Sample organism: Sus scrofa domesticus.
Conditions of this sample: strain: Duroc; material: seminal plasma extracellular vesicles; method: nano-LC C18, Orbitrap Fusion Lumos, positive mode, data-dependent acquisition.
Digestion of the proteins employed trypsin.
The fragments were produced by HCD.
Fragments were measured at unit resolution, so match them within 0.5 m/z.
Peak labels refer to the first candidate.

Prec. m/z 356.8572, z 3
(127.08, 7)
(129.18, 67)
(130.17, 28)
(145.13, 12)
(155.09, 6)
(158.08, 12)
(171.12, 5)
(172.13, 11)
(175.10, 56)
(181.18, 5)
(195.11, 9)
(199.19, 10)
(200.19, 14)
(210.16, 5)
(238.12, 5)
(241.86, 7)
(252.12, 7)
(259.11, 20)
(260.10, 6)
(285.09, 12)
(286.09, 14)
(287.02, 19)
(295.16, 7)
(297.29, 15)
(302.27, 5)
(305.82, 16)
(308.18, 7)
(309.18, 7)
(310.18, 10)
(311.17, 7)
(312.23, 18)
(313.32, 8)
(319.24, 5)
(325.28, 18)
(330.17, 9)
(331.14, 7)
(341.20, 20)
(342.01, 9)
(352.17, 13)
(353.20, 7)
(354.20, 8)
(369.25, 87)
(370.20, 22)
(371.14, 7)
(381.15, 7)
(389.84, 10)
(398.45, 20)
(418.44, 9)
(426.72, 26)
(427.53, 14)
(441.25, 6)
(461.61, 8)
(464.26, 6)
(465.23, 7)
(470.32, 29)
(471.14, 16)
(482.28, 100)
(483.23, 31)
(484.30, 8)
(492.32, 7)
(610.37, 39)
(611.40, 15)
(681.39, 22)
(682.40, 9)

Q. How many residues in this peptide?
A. 10 residues.

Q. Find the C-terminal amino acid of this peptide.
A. That is arginine (R).

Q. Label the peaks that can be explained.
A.
y4 482.28
y3 369.25
y1 175.10
y5 610.37
y4 M+1 483.23
y9++ 470.32
y8++ 426.72
y3 M+1 370.20
y6 681.39
y6++ 341.20
y7++ 398.45
y2 312.23
y5++ 305.82
y5 M+1 611.40
y3-NH3 352.17
y1-NH3 158.08
b6-H2O++ or y8+++ 285.09
y6 M+1 682.40
y4-NH3 465.23
y2-NH3 295.16
y4-H2O 464.26

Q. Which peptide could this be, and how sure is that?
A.
#1 (+42.01)-SSGNAKIGHR, probability 99%

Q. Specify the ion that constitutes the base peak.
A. m/z 482.28 is identified as y4, representing the last 4 residues (IGHR), charge 1+.

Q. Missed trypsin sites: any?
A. Missed cleavage count: 1; located after K6.